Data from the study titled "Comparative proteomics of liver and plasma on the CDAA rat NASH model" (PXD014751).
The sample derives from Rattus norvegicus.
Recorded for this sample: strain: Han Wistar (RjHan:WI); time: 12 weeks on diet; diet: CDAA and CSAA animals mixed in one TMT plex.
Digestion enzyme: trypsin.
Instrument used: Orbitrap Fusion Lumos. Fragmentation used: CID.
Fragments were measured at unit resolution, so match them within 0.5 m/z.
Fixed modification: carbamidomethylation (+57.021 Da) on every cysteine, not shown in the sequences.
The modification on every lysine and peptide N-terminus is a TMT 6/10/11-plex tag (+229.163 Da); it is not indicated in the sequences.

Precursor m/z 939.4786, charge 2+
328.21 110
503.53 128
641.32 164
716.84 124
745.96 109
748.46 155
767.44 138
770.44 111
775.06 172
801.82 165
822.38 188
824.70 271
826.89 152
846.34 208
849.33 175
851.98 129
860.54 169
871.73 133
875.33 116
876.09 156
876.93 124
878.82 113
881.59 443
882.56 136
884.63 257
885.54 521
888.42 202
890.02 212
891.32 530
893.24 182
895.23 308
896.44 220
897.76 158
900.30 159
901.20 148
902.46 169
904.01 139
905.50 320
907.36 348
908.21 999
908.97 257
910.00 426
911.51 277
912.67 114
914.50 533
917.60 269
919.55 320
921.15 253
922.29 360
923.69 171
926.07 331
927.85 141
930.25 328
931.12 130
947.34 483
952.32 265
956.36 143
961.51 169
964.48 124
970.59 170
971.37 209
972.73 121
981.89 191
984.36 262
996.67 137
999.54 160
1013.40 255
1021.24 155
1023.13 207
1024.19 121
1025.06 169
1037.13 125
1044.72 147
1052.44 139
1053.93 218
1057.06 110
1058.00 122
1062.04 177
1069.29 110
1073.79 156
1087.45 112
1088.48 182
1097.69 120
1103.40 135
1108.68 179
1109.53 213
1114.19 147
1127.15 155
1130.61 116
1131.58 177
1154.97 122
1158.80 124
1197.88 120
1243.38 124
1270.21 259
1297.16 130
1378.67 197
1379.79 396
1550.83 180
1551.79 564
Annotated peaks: 328.21 is y3, 748.46 is y7, 908.21 is y8, 1108.68 is y10, 641.32 is b4, 770.44 is b5, 970.59 is b7, 1130.61 is b8, 1378.67 is b10, 1550.83 is b12, 881.59 is b6-H2O, 930.25 is precursor-H2O++
Peptide call: NLAIEEACTFGDPIV, long shot